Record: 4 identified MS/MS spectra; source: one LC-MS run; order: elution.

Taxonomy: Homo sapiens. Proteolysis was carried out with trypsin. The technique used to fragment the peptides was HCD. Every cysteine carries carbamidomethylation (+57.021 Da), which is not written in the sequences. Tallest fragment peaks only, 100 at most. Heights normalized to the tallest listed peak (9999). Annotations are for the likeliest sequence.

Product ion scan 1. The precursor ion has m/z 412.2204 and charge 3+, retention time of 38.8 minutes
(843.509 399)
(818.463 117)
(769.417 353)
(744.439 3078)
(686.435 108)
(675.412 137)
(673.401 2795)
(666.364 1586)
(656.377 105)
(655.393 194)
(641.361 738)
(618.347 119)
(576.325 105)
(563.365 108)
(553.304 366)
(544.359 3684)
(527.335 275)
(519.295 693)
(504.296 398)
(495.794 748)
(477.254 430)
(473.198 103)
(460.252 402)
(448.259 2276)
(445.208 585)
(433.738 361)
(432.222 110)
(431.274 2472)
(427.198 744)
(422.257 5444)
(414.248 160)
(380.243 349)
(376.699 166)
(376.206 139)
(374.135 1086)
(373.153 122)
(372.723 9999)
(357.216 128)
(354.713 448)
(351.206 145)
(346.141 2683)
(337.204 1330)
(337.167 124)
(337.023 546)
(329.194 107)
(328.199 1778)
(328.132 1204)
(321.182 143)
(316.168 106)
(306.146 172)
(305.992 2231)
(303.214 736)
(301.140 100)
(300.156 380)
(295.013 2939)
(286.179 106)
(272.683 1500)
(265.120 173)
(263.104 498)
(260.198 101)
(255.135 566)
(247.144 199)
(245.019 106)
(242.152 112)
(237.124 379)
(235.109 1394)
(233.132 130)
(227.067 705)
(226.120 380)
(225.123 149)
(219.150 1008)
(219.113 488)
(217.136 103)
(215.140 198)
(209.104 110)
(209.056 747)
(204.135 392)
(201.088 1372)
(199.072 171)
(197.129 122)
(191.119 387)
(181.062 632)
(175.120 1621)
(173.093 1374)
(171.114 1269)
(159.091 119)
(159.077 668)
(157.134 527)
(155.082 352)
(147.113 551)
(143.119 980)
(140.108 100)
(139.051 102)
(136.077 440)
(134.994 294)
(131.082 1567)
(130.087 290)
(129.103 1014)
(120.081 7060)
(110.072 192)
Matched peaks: [(120.08, "imm F"), (143.12, "int VA-CO"), (171.11, "int VA"), (173.09, "int AE-CO"), (175.12, "y1"), (201.09, "int AE"), (219.15, "int FV-CO"), (227.07, "b2-H2O"), (235.11, "int N[Deamidated]F-CO"), (242.15, "int IQ"), (247.14, "int FV"), (263.10, "int N[Deamidated]F"), (272.68, "y4++"), (300.16, "int VAE"), (303.21, "y2"), (328.20, "y5-H2O++"), (337.20, "y5++"), (372.72, "y6++"), (374.14, "b3-H2O"), (414.25, "y3-NH3"), (422.26, "y7++"), (431.27, "y3"), (495.79, "y8++"), (527.34, "y4-NH3"), (544.36, "y4"), (553.30, "y9++"), (655.39, "y5-H2O"), (656.38, "y5-NH3"), (673.40, "y5"), (744.44, "y6"), (843.51, "y7")]
Best hit: EN[Deamidated]FVAEIQKR
Assignment confidence: 0.99
Molecular formula: C54H87N15O18 | Theoretical neutral mass: 1233.6354 Da | Protein match: Histidine--tRNA ligase, mitochondrial (HARS2, P49590) | Residues: 493-502

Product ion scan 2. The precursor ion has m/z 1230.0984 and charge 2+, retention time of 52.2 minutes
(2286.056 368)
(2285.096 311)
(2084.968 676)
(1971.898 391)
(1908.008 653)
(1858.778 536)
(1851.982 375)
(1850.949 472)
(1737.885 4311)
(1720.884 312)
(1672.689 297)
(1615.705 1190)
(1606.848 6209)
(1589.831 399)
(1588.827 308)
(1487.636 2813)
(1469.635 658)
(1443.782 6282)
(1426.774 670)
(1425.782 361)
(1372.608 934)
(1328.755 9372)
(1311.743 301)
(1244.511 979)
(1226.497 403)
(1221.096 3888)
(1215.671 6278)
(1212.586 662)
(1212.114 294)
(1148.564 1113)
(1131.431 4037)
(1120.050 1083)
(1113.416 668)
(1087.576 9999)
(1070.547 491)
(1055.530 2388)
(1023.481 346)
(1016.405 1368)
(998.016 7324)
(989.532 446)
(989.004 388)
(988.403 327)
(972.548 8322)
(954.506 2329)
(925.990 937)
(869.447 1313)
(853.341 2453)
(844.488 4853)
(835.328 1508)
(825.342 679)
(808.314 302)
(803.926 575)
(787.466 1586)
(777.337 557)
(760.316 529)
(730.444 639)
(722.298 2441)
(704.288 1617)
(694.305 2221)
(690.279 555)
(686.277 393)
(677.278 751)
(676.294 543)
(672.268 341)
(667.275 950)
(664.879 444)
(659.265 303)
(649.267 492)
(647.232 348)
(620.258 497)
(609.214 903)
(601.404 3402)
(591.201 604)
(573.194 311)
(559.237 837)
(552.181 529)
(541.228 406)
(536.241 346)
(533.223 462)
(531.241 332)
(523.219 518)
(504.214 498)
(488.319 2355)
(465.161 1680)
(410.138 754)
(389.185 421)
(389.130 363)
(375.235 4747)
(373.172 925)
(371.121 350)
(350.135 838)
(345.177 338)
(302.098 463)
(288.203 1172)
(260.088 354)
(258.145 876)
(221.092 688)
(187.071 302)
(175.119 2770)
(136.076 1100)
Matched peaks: [(136.08, "imm Y"), (175.12, "y1"), (187.07, "int GE"), (221.09, "b2"), (258.15, "int SGL"), (260.09, "int DSG"), (288.20, "y2"), (302.10, "int GED"), (350.14, "b3"), (373.17, "int DSGL"), (375.24, "y3"), (389.13, "int GEDS"), (389.19, "int SGLM"), (410.14, "int MYD"), (465.16, "b4"), (488.32, "y4"), (523.22, "int LMYD"), (591.20, "b6-H2O"), (601.40, "y5"), (609.21, "b6"), (664.88, "y12++"), (694.31, "a7"), (704.29, "b7-H2O"), (722.30, "b7"), (730.44, "y6"), (787.47, "y7"), (803.93, "y14++"), (825.34, "a8"), (835.33, "b8-H2O"), (844.49, "y8"), (853.34, "b8"), (869.45, "y15++"), (925.99, "y16++"), (954.51, "y17++"), (972.55, "y9"), (988.40, "a9"), (989.00, "y18-H2O++"), (998.02, "y18++"), (1016.41, "b9"), (1055.53, "y19++"), (1070.55, "y10-NH3"), (1087.58, "y10"), (1113.42, "b10-H2O"), (1120.05, "y20++"), (1131.43, "b10"), (1148.56, "y21++"), (1215.67, "y11"), (1221.10, "precursor-H2O++"), (1226.50, "b11-H2O"), (1244.51, "b11"), (1328.76, "y12"), (1372.61, "b12"), (1425.78, "y13-H2O"), (1443.78, "y13"), (1469.64, "b13-H2O"), (1487.64, "b13"), (1588.83, "y14-H2O"), (1589.83, "y14-NH3"), (1606.85, "y14"), (1615.71, "b14"), (1737.89, "y15"), (1858.78, "b17")]
Best hit: YGEDSGLMYDLKDQGGELLSLR
Assignment confidence: 0.99
Molecular formula: C106H167N27O38S | Theoretical neutral mass: 2458.1686 Da | Protein match: Histidine--tRNA ligase, mitochondrial (HARS2, P49590) | Residues: 108-129

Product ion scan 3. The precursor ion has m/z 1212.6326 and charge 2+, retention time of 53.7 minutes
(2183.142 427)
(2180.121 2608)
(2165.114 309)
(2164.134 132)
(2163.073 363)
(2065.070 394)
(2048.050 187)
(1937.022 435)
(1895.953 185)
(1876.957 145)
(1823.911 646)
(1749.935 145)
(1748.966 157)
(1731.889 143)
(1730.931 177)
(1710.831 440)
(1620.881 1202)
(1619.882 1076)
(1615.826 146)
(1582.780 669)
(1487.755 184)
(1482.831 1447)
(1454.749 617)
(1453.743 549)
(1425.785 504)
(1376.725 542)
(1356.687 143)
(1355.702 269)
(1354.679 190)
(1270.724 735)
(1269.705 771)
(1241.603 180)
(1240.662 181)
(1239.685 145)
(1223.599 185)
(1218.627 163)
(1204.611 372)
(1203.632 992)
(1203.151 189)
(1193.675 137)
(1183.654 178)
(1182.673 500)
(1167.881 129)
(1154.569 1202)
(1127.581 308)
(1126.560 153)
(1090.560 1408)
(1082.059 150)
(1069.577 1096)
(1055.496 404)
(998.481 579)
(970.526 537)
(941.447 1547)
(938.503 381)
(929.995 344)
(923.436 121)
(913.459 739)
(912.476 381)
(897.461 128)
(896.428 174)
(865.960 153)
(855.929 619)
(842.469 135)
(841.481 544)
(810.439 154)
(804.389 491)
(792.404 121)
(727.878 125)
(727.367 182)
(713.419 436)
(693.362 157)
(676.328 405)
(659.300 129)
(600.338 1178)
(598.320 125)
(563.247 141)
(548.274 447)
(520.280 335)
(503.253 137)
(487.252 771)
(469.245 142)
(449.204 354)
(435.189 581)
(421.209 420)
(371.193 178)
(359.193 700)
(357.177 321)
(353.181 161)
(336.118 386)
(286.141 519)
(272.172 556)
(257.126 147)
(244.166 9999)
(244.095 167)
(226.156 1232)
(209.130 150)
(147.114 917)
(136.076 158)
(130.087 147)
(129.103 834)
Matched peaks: [(129.10, "y1-H2O"), (130.09, "y1-NH3"), (136.08, "imm Y"), (147.11, "y1"), (226.16, "y2-H2O"), (244.10, "int QD"), (244.17, "y2"), (257.13, "int QQ"), (286.14, "b3"), (336.12, "int GDY"), (353.18, "int EQL-H2O"), (357.18, "int VEQ"), (359.19, "y3"), (371.19, "int EQL"), (421.21, "a4"), (435.19, "int GDYV"), (449.20, "b4"), (469.25, "y4-H2O"), (487.25, "y4"), (520.28, "a5"), (548.27, "b5"), (600.34, "y5"), (659.30, "b6-NH3"), (676.33, "b6"), (713.42, "y6"), (727.37, "b14++"), (804.39, "b7"), (810.44, "y15++"), (841.48, "y7"), (855.93, "b16++"), (865.96, "y16-NH3++"), (912.48, "b17++"), (913.46, "a8"), (923.44, "b8-H2O"), (930.00, "y17-NH3++"), (938.50, "y17++"), (941.45, "b8"), (970.53, "y8"), (998.48, "b9"), (1055.50, "b10"), (1069.58, "y9"), (1082.06, "b20-NH3++"), (1090.56, "b20++"), (1126.56, "a11"), (1154.57, "b11"), (1182.67, "y10"), (1203.63, "precursor-NH3++"), (1223.60, "b12-H2O"), (1241.60, "b12"), (1269.71, "y11"), (1354.68, "b13"), (1425.79, "y13"), (1453.74, "b14"), (1454.75, "b14 isotope"), (1482.83, "y14"), (1582.78, "b15"), (1619.88, "y15"), (1620.88, "y15 isotope"), (1710.83, "b16"), (1730.93, "y16-NH3"), (1823.91, "b17"), (1937.02, "b18"), (2048.05, "b19-NH3"), (2065.07, "b19"), (2163.07, "b20-NH3"), (2180.12, "b20")]
Best hit: IGDYVQQHGGVSLVEQLLQDPK via the M+1 peak
Assignment confidence: 0.90
Molecular formula: C107H171N29O35 | Theoretical neutral mass: 2422.2492 Da | Protein match: Histidine--tRNA ligase, cytoplasmic (HARS1, P12081) | Residues: 267-288

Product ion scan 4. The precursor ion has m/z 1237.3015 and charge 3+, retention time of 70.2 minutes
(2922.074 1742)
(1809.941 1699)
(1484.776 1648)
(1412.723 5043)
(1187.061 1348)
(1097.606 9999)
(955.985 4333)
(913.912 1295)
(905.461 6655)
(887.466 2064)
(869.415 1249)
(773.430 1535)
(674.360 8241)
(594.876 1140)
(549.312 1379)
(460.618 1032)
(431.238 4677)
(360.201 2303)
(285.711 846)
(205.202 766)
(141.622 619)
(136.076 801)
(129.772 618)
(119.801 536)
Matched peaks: [(136.08, "imm Y"), (360.20, "y4"), (431.24, "y5"), (549.31, "y12++"), (674.36, "y8"), (773.43, "y9"), (869.42, "b8"), (887.47, "y10"), (905.46, "y19++"), (955.99, "y20++"), (1097.61, "y12"), (1412.72, "y15"), (1809.94, "y19")]
Best hit: GLDYYTGVIYEAVLLQTPTQAGEEPLNVGSVAAGGR via the M+1 peak
Assignment confidence: 0.90
Molecular formula: C165H258N42O55 | Theoretical neutral mass: 3707.8683 Da | Protein match: Histidine--tRNA ligase, mitochondrial (HARS2, P49590) | Residues: 328-363